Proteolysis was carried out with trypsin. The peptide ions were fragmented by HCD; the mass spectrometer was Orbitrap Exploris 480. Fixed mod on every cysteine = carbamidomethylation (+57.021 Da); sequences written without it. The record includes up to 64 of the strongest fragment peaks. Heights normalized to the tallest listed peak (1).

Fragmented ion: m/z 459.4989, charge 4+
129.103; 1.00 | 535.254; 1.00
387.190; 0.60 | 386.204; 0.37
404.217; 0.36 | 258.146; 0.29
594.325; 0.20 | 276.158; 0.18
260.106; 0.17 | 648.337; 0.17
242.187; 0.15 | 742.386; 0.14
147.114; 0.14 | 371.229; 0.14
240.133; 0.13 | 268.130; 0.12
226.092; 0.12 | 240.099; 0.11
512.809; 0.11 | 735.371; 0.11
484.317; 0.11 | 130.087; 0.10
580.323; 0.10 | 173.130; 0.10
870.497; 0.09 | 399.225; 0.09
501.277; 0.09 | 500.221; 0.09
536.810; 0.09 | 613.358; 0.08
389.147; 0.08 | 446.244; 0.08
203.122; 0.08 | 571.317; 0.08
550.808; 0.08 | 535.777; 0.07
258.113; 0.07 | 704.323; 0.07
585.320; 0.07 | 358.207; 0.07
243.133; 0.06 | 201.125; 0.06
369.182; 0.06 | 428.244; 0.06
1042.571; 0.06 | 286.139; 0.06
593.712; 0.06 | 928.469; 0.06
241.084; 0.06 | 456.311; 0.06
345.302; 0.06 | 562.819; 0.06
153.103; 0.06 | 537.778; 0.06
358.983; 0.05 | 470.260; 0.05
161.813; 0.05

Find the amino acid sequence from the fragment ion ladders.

Charge 4+ and m/z 459.4989 put the neutral mass of the precursor at 1833.966 Da.

y ladder, starting at 19.018 for water plus a proton, read from the C-terminus:
y1 147.114: +128.096 = K
y2 276.158: +129.044 = E
y3 404.217: +128.059 = Q
y4 535.254: +131.037 = M
y5 648.337: +113.083 = L/I
y6 735.371: +87.034 = S
Between the last y ion and the whole peptide (MH+): 1099.60 = an open gap

b ladder, read from the N-terminal end, beginning with a proton (1.007):
b2 242.187: +241.180 = a gap that fits K + L/I (order open)
b3 371.229: +129.042 = E
b4 484.317: +113.088 = L/I
b5 613.358: +129.041 = E
b6 742.386: +129.028 = E
b7 870.497: +128.111 = K

Given the precursor mass, the b ion at 870.497 and the y ion at 735.371 break bonds that are 230.11 apart: a gap that fits M + V (order open)

From these steps alone: [241.180 Da]ELEEK[230.11 Da]SLMQEK. Read L as L or I.

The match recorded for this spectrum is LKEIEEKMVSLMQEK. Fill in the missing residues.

The gap of 241.180 is LK, calculated 241.179.
The gap of 230.11 is MV, calculated 230.109.
Peptide mass: 1833.958 Da (calculated).

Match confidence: secure
Peak assignments: y1 (147.11), y2 (276.16), y3 (404.22), y4 (535.25), y4(2+) (268.13), y5 (648.34), y6 (735.37), b2 (242.19), b3 (371.23), b4 (484.32), b5 (613.36), b6 (742.39), b7 (870.50), b8(2+) (501.28), b9(2+) (550.81), b10(2+) (594.33), y1-H2O (129.10), y1-NH3 (130.09), y2-H2O (258.15), y3-H2O (386.20), y3-NH3 (387.19), b10-H2O(2+) (585.32), internal-SL-CO (173.13), internal-SL (201.13), internal-EI (243.13), internal-MQ (260.11), internal-KMVS (446.24)